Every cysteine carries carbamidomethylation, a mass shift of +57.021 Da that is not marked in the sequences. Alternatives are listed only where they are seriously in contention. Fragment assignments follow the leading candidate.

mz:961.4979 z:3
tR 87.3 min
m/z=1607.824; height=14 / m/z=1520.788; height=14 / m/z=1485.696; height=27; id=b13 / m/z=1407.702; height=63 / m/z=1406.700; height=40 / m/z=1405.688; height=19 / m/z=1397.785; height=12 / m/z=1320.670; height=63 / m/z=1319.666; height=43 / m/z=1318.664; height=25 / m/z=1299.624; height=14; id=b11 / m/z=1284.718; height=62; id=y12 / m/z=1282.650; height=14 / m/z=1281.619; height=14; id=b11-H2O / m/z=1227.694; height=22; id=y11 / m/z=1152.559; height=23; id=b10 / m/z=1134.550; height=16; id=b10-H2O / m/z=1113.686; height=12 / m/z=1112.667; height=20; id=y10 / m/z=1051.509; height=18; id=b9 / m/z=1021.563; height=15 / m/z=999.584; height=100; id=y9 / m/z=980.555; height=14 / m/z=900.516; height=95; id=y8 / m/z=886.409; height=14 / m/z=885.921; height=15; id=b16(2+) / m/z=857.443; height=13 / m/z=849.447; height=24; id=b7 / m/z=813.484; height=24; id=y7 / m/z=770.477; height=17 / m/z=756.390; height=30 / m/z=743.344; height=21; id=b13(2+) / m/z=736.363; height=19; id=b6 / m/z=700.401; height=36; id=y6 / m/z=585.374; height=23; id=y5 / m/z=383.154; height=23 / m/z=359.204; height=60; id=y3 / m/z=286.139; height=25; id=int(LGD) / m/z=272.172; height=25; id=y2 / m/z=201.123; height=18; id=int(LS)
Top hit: LVHQEELSDTFGELGDIVSIDLISPR [0.99]
Formula: C127H204N32O44; Monoisotopic mass: 2881.4709 Da; Precursor mass error: +0.3 ppm; Bonds covered: 16 of 25; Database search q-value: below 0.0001; Residues whose order the peaks leave open: L1-E6, S8-D9, G12-E13, P25-R26

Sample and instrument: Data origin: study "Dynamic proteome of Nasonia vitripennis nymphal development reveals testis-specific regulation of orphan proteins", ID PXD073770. The specimen is from Nasonia vitripennis. Cleavage enzyme: trypsin. Mass spectrometer: Q Exactive HF.